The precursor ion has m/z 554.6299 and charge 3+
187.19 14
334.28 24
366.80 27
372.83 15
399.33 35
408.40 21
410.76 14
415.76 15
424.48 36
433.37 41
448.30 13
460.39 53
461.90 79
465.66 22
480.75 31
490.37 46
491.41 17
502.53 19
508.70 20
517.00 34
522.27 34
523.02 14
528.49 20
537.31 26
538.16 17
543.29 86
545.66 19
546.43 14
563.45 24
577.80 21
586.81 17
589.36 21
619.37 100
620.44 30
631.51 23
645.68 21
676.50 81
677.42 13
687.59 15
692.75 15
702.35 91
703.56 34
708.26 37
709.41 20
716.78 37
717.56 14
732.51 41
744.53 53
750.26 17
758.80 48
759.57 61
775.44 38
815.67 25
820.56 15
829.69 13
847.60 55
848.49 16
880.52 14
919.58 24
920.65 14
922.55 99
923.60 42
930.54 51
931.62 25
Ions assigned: 366.80 y6++, 408.40 b7++, 424.48 y7++, 480.75 y8++, 490.37 y4+, 491.41 y4+ isotope, 522.27 b9++, 528.49 y9-H2O++, 537.31 y9++, 586.81 b10++, 589.36 b5+, 619.37 y5+, 620.44 y5+ isotope, 702.35 b6+, 708.26 b12++, 732.51 y6+, 758.80 b13++, 815.67 b7+, 847.60 y7+, 848.49 y7+ isotope, 930.54 b8+, 931.62 b8+ isotope
Candidate: KVETMLLDLENQTK [99%]
Mods: none
Formula: C71H124N18O25S
Calculated monoisotopic mass: 1660.8706 Da
Share of listed intensity explained: 39%
Bond coverage: 8 of 13
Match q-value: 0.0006
Protein match: Methyl-accepting chemotaxis protein McpC (mcpC, P54576)
Location: 456-469
Taxon: Bacillus subtilis
Observed mass: 1660.868 Da
Stretches of unproven order: K1-M5, N11-Q12

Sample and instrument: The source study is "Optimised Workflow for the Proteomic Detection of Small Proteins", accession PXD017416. The sample material stems from Bacillus subtilis subsp. subtilis str. 168. For digestion, trypsin was used. Note that fragmentation was by CID. Fragment m/z values are accurate only to about 0.5.